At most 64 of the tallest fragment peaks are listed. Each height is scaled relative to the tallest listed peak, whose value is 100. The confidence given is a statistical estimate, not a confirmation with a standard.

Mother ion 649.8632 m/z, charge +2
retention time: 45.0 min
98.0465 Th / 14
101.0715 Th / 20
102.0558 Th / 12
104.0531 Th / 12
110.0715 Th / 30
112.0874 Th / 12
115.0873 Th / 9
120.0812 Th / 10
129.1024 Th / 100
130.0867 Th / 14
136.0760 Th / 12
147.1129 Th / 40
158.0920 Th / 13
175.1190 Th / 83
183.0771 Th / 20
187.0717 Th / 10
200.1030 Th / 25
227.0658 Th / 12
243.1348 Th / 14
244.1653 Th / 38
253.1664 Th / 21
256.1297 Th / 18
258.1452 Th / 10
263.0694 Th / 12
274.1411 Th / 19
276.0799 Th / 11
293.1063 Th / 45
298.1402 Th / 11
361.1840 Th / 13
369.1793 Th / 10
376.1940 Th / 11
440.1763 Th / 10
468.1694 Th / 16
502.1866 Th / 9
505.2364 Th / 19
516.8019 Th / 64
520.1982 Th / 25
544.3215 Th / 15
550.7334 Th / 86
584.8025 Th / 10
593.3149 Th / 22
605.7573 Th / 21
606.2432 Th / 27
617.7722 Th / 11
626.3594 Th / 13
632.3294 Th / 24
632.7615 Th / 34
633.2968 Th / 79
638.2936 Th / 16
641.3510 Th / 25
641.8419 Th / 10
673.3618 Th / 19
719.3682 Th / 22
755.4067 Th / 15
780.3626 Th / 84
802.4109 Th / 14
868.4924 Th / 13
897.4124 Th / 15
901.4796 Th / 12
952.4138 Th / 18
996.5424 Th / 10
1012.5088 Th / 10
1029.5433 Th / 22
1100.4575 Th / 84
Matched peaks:
  101.0715 immonium Q
  102.0558 immonium E
  112.0874 immonium R-NH3
  158.0920 y1-NH3
  175.1190 y1
  253.1664 b2-NH3
  544.3215 y4
  584.8025 y9-NH3^2
  593.3149 y9^2
  626.3594 b5
  641.3510 precursor-NH3^2
  673.3618 y5
  755.4067 b6
  802.4109 y6
  868.4924 b7
  901.4796 y7
  996.5424 b8
  1012.5088 y8-NH3
  1029.5433 y8
Proposed peptides:
1. LRQVEELQQR - very strong, 99%
PTMs: none; Elemental formula: C54H95N19O18; Calculated mass: 1297.7102 Da; Share of listed intensity explained: 23%; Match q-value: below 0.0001

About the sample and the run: The study covers Homo sapiens and Mus musculus. Peptides were generated by digestion with trypsin. Mass spectrometer used: Q Exactive.